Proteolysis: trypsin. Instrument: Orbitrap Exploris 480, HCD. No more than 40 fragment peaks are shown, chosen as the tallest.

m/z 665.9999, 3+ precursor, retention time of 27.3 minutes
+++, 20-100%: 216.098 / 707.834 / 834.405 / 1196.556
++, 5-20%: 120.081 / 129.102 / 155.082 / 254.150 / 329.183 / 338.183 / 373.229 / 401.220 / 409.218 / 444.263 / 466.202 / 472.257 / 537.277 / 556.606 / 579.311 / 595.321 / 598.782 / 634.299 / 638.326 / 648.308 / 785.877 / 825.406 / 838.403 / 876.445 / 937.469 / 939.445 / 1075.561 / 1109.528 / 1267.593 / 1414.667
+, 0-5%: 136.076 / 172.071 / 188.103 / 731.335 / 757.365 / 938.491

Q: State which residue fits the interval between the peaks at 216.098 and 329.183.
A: They sit 113.085 apart, and that matches leucine or isoleucine (L/I) (residue mass 113.084).

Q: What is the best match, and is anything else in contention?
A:
#1 TNIPGVFASGDVQDKEYR - 99%

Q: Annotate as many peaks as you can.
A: y2+ (338.183), y4+ (595.321), y6+ (838.403), y7+ (937.469), y9+ (1109.528), y10+ (1196.556), y10++ (598.782), y11+ (1267.593), y11++ (634.299), y12+ (1414.667), y12++ (707.834), y13++ (757.365), y14++ (785.877), y15++ (834.405), y15+++ (556.606), b2+ (216.098), b3+ (329.183), y15-H2O++ (825.406), a2+ (188.103), internal PG (155.082), internal PGV (254.150), internal PGVF (401.220), internal PGVFA (472.257), Imm-F (120.081), Imm-Y (136.076)